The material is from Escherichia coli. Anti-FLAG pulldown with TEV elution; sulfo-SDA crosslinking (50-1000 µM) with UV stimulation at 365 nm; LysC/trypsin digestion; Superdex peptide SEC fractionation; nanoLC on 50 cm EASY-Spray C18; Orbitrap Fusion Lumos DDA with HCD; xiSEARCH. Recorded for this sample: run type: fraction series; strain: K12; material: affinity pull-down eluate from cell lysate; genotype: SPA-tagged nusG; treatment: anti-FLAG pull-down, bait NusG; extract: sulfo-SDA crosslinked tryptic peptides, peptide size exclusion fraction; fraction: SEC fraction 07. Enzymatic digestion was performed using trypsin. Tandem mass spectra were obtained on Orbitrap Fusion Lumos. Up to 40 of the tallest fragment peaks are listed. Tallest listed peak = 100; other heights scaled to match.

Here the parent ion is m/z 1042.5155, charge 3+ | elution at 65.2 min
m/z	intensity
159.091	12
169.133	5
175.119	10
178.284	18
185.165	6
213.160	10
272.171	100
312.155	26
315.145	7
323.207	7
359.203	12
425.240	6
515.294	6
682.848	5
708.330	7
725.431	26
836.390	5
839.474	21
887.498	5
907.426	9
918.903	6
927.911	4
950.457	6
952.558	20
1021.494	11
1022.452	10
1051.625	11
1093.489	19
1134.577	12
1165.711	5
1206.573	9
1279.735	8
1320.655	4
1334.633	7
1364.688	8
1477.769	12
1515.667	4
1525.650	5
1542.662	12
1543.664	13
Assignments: 175.119 y1 +R; 272.171 y2 +P; 708.330 y6; 836.390 y7 +Q; 907.426 y8 +A; 1022.452 y9 +D; 1093.489 y10 +A; 1206.573 y11 +L; 1334.633 y12 +Q; 213.160 b2 +IV; 1364.688 b13; 682.848 b13++; 1477.769 b14 +L; 185.165 a2; 315.145 internal-WQ; 323.207 internal-PPK; 159.091 W immonium
Plausible peptides:
1. IVMPPKPDENTAALWQQLADAQSSFDPR [probable]
Modified residues: none; Elemental formula: C138H213N37O44S; Monoisotopic mass: 3124.5288 Da; Precursor error: -1.3 ppm; Matched intensity: 49%; Backbone bonds with an ion: 12 of 27; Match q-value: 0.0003; From protein: Curved DNA-binding protein (cbpA, Q7AFV7); Residues whose order the peaks leave open: I1-V2, M3-A13, W15-Q16, S23-D26